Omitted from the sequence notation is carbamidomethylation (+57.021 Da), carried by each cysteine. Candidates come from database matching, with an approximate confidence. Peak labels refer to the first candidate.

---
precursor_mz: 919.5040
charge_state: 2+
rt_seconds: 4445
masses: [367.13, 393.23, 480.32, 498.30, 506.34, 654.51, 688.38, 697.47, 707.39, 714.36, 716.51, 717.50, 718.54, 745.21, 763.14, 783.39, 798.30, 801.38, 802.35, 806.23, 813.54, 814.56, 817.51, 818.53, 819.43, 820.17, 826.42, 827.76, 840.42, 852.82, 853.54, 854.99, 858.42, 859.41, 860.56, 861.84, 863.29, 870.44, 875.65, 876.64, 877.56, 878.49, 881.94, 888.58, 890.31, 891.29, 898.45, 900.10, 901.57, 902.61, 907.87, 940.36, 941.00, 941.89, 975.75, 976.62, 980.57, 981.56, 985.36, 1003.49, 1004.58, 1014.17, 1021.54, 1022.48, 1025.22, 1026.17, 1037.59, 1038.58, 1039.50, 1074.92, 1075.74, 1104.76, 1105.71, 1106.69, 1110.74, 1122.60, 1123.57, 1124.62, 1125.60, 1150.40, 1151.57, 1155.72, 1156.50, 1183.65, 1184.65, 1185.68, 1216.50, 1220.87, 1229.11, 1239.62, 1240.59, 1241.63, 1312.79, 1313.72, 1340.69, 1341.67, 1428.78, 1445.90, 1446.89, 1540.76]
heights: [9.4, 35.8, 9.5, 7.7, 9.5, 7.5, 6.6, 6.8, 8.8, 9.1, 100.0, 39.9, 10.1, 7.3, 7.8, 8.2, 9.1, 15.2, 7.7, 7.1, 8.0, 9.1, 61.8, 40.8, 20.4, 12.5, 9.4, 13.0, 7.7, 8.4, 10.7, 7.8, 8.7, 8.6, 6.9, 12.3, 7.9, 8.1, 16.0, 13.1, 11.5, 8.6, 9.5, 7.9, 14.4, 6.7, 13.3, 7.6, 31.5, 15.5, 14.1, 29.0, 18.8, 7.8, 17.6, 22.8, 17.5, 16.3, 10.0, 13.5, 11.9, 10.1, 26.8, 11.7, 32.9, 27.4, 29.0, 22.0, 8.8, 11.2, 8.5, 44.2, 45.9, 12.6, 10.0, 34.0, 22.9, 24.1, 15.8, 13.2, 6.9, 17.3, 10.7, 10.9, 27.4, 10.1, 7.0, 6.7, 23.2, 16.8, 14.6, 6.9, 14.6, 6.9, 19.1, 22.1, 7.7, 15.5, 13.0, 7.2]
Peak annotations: [(393.23, "y3+"), (506.34, "y4+"), (716.51, "y6+"), (817.51, "y7+"), (980.57, "y8+"), (1037.59, "y9+"), (1124.62, "y10+"), (1239.62, "y11+"), (1340.69, "y12+"), (1540.76, "y14+"), (498.30, "b5+"), (714.36, "b7+"), (801.38, "b8+"), (858.42, "b9+"), (1021.54, "b10+"), (1122.60, "b11+"), (1445.90, "b14+"), (480.32, "b5-H2O+"), (697.47, "b7-NH3+"), (783.39, "b8-H2O+"), (840.42, "b9-H2O+"), (1003.49, "b10-H2O+"), (1428.78, "b14-NH3+"), (717.50, "y6+ isotope"), (802.35, "b8+ isotope"), (818.53, "y7+ isotope"), (1022.48, "b10+ isotope"), (1038.58, "y9+ isotope"), (1123.57, "b11+ isotope"), (1125.60, "y10+ isotope"), (1240.59, "y11+ isotope"), (1446.89, "b14+ isotope")]
Potential peptides:
#1 AIISLTDSGYTPLIMSR | 0.99
Formula: C81H136N20O26S; Matched intensity: 43%; Bond coverage: 10 of 16

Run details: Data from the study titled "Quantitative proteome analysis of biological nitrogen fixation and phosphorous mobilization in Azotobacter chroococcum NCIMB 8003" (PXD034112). Cells washed in phosphate buffer, sonicated, proteins precipitated with 2D Clean-Up kit, resuspended in urea buffer; label-free LC-MS/MS on Orbitrap Fusion. Conditions of this sample: organism: Azotobacter chroococcum; strain: NCIMB 8003; material: cells. Enzyme: trypsin. Fragmentation: CID; instrument: Orbitrap Fusion. Fragment masses are of low resolution, good to about 0.5 m/z.